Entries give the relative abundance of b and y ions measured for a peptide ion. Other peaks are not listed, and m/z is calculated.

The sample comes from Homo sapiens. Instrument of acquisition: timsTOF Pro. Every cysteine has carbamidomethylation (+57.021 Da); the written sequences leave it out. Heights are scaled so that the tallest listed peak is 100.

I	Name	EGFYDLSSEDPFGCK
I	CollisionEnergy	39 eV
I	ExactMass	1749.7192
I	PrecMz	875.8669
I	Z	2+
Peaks
307.143 (23) (y2)
334.140 (18) (b3)
364.165 (44) (y3)
497.203 (21) (b4)
511.233 (50) (y4)
608.286 (100) (y5)
612.230 (38) (b5)
723.313 (17) (y6)
725.314 (31) (b6)
812.346 (30) (b7)
852.356 (27) (y7)
939.388 (45) (y8)
1026.420 (43) (y9)
1028.421 (24) (b9)
1139.504 (51) (y10)
1143.448 (16) (b10)
1254.531 (41) (y11)
1417.594 (19) (y12)

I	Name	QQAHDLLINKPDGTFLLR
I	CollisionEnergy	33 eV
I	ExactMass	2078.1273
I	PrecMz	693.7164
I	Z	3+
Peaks
523.803 (82) (y9 2+)
548.355 (40) (y4)
580.825 (80) (y10 2+)
687.362 (54) (b12 2+)
693.331 (66) (b6)
706.425 (89) (y6)
806.416 (67) (b7)
807.964 (47) (y14 2+)
821.452 (100) (y7)
912.012 (72) (y16 2+)
918.504 (73) (y8)
919.500 (44) (b8)
1046.599 (81) (y9)
1160.642 (70) (y10)
1161.637 (24) (b10)

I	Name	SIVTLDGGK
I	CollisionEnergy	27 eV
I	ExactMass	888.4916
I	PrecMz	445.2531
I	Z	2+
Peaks
261.156 (46) (y3)
376.183 (70) (y4)
489.267 (66) (y5)
590.314 (55) (y6)
686.372 (51) (b7)
689.383 (100) (y7)